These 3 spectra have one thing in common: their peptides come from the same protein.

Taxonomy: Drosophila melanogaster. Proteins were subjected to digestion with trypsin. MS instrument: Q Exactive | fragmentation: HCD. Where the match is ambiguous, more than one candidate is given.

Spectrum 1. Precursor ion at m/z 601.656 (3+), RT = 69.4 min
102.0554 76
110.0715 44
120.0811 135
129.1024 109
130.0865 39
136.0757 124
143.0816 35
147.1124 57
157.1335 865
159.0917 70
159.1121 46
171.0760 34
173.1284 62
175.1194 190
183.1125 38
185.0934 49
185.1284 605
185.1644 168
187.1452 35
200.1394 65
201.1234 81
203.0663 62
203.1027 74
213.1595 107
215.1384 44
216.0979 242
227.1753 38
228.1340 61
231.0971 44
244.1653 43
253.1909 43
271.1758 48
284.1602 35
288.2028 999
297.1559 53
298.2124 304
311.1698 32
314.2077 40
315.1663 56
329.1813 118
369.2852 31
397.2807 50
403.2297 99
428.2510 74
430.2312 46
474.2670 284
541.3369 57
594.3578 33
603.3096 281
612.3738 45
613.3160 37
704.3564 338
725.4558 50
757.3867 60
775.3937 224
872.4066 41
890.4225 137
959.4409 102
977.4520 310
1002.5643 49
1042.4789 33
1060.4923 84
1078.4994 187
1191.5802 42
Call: AILVTNLTSDATEADLR, 0.99
Identified fragments: 288.20 -> y2 | 157.13 -> a2 | 185.13 -> b2 | 704.36 -> y6 | 977.45 -> y9 | 298.21 -> b3 | 474.27 -> y4 | 603.31 -> y5 | 216.10 -> internal TN | 775.39 -> y7 | 175.12 -> y1 | 1078.50 -> y10 | 185.16 -> internal LV-CO | 890.42 -> y8 | 329.18 -> internal TNL | 213.16 -> internal LV | 959.44 -> y9-H2O | 403.23 -> y3 | 1060.49 -> y10-H2O | 201.12 -> internal VT | 102.06 -> imm E | 203.10 -> internal TE-CO | 428.25 -> internal LVTN | 200.14 -> internal NL-CO | 203.07 -> internal SD | 173.13 -> internal VT-CO | 228.13 -> internal NL | 757.39 -> y7-H2O | 315.17 -> internal VTN | 297.16 -> internal VTN-H2O | 397.28 -> b4 | 725.46 -> b7 | 271.18 -> y2-NH3 | 430.23 -> internal TNLT | 612.37 -> b6 | 231.10 -> internal TE | 215.14 -> internal LT | 1191.58 -> y11 | 872.41 -> y8-H2O | 314.21 -> internal LVT | 183.11 -> internal VT-H2O | 227.18 -> internal IL | 187.15 -> internal LT-CO | 594.36 -> b6-H2O | 311.17 -> internal TNL-H2O | 369.29 -> a4

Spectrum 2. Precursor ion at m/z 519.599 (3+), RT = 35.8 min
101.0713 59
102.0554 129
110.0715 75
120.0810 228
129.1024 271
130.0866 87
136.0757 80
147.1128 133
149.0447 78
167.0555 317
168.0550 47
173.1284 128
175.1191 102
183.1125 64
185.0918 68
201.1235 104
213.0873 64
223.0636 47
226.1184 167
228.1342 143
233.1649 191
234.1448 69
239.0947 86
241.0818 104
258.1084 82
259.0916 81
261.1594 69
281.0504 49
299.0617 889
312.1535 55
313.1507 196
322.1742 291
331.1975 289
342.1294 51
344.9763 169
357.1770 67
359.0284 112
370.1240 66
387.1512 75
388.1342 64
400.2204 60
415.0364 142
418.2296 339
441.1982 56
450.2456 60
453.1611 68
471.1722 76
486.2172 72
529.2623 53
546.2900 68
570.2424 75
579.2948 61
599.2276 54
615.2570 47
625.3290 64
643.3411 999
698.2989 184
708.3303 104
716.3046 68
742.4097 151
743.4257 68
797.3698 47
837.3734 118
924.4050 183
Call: VQEEETVVPQSPSK, 0.99
Identified fragments: 643.34 -> y6 | 418.23 -> y4 | 322.17 -> y6++ | 331.20 -> y3 | 129.10 -> y1-H2O | 313.15 -> internal PQS | 698.30 -> b6-H2O | 742.41 -> y7 | 228.13 -> b2 | 147.11 -> y1 | 102.06 -> imm E | 130.09 -> y1-NH3 | 387.15 -> internal QEE | 486.22 -> b4 | 234.14 -> y2 | 546.29 -> y5 | 716.30 -> b6 | 357.18 -> b3 | 370.12 -> internal EEE-H2O | 388.13 -> internal EEE | 625.33 -> y6-H2O | 400.22 -> y4-H2O | 101.07 -> imm Q | 529.26 -> y5-NH3 | 615.26 -> b5 | 797.37 -> b7-H2O

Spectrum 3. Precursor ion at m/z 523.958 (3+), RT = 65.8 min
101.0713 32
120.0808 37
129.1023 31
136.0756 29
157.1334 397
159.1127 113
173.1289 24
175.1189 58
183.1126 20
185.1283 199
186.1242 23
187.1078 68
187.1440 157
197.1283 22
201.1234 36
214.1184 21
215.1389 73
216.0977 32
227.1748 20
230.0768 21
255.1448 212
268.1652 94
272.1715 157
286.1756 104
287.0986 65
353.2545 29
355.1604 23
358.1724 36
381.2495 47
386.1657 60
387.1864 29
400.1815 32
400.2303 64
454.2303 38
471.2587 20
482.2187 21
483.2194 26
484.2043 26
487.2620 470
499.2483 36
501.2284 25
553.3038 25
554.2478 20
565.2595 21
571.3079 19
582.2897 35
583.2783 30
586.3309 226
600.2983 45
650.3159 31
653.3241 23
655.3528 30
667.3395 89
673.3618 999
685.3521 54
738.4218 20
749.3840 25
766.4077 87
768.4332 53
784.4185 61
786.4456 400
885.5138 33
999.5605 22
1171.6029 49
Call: ALTLGDNVLSVSQPR, 0.99
Identified fragments: 673.36 -> y6 | 487.26 -> y4 | 786.45 -> y7 | 157.13 -> a2 | 586.33 -> y5 | 255.14 -> y2-NH3 | 185.13 -> b2 | 187.14 -> internal LT-CO | 272.17 -> y2 | 159.11 -> internal SV-CO | 286.18 -> b3 | 268.17 -> b3-H2O | 667.34 -> b7-H2O | 766.41 -> b8-H2O | 215.14 -> internal LT | 187.11 -> internal SV | 287.10 -> internal GDN | 400.23 -> y3 | 784.42 -> b8 | 386.17 -> internal GDNV | 175.12 -> y1 | 685.35 -> b7 | 768.43 -> y7-H2O | 1171.60 -> y11 | 381.25 -> b4-H2O | 201.12 -> internal LS | 885.51 -> y8 | 400.18 -> internal LGDN | 101.07 -> imm Q | 216.10 -> internal SQ | 655.35 -> y6-H2O | 387.19 -> internal TLGD | 173.13 -> internal LS-CO | 186.12 -> internal NV-CO | 999.56 -> y9 | 197.13 -> internal LT-H2O | 230.08 -> internal DN | 214.12 -> internal NV | 183.11 -> internal LS-H2O | 571.31 -> b6

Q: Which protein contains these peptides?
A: DNA-binding protein modulo (mod, P13469).

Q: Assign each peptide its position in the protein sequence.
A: VQEEETVVPQSPSK (32-45), ALTLGDNVLSVSQPR (236-250), AILVTNLTSDATEADLR (421-437).

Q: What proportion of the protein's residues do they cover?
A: 46/542 residues (8%).